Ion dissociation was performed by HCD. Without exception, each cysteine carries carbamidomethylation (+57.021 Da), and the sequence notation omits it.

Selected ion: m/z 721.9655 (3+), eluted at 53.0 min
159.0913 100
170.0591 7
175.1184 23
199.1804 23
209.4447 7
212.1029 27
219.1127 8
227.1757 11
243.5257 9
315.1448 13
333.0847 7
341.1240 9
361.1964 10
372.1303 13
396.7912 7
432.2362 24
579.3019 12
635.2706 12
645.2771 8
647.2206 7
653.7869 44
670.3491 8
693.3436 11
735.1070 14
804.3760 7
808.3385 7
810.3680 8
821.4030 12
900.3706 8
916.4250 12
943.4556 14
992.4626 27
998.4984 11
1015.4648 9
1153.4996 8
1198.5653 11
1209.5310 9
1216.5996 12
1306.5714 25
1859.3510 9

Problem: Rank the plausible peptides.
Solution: GDWQCPNPGCGNQNFAWR - 99%

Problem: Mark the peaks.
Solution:
175.12 → y1
361.20 → y2
432.24 → y3
579.30 → y4
693.34 → y5
821.40 → y6
992.46 → y8
1209.53 → y10
1306.57 → y11
653.79 → y11 2+
647.22 → b5
804.38 → y6-NH3
645.28 → y11-NH3 2+
341.12 → b3-H2O
212.10 → int. PN
219.11 → int. FA
315.14 → int. WQ
372.13 → int. CPN
159.09 → Imm-W

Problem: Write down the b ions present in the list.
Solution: b5.

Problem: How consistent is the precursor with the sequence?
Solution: The m/z should be 721.9673 in theory, so the error is -2.4 ppm.

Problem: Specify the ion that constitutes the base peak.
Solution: Ion: Imm-W. m/z: 159.0913. Corresponds to the immonium ion of tryptophan.